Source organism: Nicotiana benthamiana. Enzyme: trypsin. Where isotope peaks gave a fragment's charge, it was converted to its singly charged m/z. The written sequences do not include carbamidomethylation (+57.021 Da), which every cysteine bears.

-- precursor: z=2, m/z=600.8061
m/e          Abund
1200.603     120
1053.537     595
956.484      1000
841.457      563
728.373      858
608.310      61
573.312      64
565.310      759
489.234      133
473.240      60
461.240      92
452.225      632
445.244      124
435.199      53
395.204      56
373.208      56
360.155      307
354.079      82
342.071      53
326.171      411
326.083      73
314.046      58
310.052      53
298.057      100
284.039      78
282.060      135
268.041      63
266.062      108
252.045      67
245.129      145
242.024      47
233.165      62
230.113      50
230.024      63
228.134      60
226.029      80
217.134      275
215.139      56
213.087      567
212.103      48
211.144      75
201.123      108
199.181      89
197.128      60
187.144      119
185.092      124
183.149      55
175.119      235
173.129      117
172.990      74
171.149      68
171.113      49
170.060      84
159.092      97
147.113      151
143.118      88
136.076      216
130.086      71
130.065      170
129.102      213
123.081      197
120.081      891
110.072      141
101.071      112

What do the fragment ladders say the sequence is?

Taking the precursor at m/z 600.8061 with its charge of 2+, we get a neutral mass of 1199.598 Da.

y ladder from the C-terminus, baseline water + proton = 19.018:
y1 175.119: +156.101 = R
y3 395.204: +220.085 = perhaps G + Y (order unknown)
y4 452.225: +57.021 = G
y5 565.310: +113.085 = L/I
y6 728.373: +163.063 = Y
y7 841.457: +113.084 = L/I
y8 956.484: +115.027 = D
y9 1053.537: +97.053 = P
Final y -> MH+: 147.07 = F

b series | from N-terminus | start H+ (1.007):
b2 245.129: +244.122 = perhaps F + P, or L/I + M (order unknown)
b3 360.155: +115.026 = D
b4 473.240: +113.085 = L/I

Partial sequence: FPDLYLG{220.085}R. I and L are not distinguished.

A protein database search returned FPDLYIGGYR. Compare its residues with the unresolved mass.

GY weighs 220.085, for the gap of 220.085.
Total: 1199.598 Da calculated, 1199.598 Da from the precursor.

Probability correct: 99%
Peak identities:
  120.081 immonium F
  136.076 immonium Y
  143.118 int. IG-CO
  171.113 int. IG
  175.119 y1+
  185.092 int. PD-CO
  213.087 int. PD
  217.134 a2+
  228.134 int. IGG
  245.129 b2+
  326.171 int. PDL
  360.155 b3+
  395.204 y3+
  435.199 y4-NH3+
  445.244 a4+
  452.225 y4+
  473.240 b4+
  489.234 int. PDLY
  565.310 y5+
  728.373 y6+
  841.457 y7+
  956.484 y8+
  1053.537 y9+
  1200.603 prec+